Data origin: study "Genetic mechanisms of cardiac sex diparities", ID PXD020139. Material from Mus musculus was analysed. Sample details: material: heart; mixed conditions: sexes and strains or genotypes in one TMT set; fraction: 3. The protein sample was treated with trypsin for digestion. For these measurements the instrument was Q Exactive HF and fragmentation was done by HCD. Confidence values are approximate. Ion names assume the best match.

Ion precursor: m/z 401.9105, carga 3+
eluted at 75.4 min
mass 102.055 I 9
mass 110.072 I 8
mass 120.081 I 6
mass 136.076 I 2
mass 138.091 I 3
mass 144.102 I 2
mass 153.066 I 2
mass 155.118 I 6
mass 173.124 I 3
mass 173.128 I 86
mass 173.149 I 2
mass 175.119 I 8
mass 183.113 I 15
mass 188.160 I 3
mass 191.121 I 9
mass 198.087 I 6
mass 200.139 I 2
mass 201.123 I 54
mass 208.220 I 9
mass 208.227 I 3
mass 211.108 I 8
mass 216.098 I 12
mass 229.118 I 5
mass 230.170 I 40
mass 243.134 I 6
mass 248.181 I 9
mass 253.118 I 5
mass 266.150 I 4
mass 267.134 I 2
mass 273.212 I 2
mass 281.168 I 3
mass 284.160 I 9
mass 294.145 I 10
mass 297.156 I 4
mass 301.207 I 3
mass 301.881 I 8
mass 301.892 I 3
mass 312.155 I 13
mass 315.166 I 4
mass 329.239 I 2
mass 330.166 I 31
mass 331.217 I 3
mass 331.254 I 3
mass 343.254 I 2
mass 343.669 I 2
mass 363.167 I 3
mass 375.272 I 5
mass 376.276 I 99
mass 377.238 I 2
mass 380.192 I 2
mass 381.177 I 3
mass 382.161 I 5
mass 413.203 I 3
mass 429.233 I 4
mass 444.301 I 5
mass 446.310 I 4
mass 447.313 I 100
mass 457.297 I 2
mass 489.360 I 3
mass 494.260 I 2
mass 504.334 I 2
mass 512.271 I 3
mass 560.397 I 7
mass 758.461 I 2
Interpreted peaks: 102.055 (Imm-E); 173.128 (a2); 183.113 (b2-H2O); 198.087 (internal TN-H2O); 201.123 (b2); 211.108 (internal EV-H2O); 216.098 (internal TN); 229.118 (internal EV); 230.170 (whole tag); 243.134 (internal LE); 297.156 (internal VTN-H2O); 312.155 (b3-H2O); 315.166 (internal VTN); 330.166 (b3); 376.276 (y1); 429.233 (b4); 447.313 (y2); 512.271 (b5-H2O); 560.397 (y3); 758.461 (y5-NH3)
Ranking:
- SLEVTNIAK(+229.16) - very high
Modified residues: a TMT 6/10/11-plex tag on K9
Formula: C50[13C]4H95N12[15N]O17
Calculated mass: 1202.7073 Da
Share of listed intensity explained: 74%
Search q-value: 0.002
Measured neutral mass: 1202.710 Da
Order taken from the database: S1-L2, T5-N6